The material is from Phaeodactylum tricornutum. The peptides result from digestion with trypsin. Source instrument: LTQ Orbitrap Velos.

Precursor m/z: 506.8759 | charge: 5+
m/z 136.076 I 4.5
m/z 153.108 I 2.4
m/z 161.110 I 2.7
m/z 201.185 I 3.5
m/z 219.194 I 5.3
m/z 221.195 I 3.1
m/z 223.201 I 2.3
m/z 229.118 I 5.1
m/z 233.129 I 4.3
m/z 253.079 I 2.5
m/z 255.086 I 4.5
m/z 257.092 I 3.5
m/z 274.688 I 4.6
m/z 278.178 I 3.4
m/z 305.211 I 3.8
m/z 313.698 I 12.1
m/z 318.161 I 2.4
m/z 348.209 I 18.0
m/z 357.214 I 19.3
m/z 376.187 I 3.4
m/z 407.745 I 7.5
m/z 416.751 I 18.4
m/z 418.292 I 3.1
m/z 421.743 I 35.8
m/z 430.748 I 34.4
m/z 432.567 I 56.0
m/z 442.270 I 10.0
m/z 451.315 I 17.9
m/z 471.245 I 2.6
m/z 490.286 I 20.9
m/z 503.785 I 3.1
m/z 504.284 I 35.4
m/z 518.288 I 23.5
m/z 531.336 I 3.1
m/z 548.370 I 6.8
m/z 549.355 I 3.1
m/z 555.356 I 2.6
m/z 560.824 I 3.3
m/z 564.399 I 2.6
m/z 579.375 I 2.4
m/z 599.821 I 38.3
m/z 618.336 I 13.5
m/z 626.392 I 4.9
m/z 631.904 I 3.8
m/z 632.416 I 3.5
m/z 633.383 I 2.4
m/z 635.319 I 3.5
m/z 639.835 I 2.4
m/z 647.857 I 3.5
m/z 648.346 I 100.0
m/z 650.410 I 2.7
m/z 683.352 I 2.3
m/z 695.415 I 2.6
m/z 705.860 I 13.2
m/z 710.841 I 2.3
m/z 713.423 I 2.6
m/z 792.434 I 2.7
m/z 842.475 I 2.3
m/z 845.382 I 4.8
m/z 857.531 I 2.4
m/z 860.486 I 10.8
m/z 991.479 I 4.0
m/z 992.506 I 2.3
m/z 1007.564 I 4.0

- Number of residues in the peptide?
  16 residues in total.

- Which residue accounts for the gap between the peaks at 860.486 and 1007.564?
  Between the peaks lies a gap of 147.078, matching phenylalanine (F), for which the residue mass is 147.068.

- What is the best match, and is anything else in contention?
  [+304.2054]-HIASFFLDPYSRPEDK[+304.2054]
How sure: 99%
Competing matches: none in contention

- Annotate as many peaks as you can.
  y_1+	451.315
y_4+	792.434
y_6++	518.288
y_7++	599.821
y_8++	648.346
y_8+++	432.567
y_9++	705.860
b_1+	442.270
b_2+	555.356
b_2++	278.178
b_3+	626.392
b_3++	313.698
b_4+	713.423
b_4++	357.214
b_5+	860.486
b_5++	430.748
b_6+	1007.564
b_6++	504.284
b_7++	560.824
b_8++	618.336
y_8-NH3++	639.835
b_4-H2O+	695.415
b_4-H2O++	348.209
b_5-H2O+	842.475
b_5-H2O++	421.743
int. LD	229.118
int. FLD	376.187
imm(Y)	136.076
intact tag	305.211

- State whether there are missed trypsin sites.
  No site was missed.

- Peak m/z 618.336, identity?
  The peak at m/z 618.336 is the ion b_8++, which here means the first 8 residues (HIASFFLD), charge 2+.

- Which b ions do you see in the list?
  b1, b2, b3, b4, b5, b6, b7 and b8.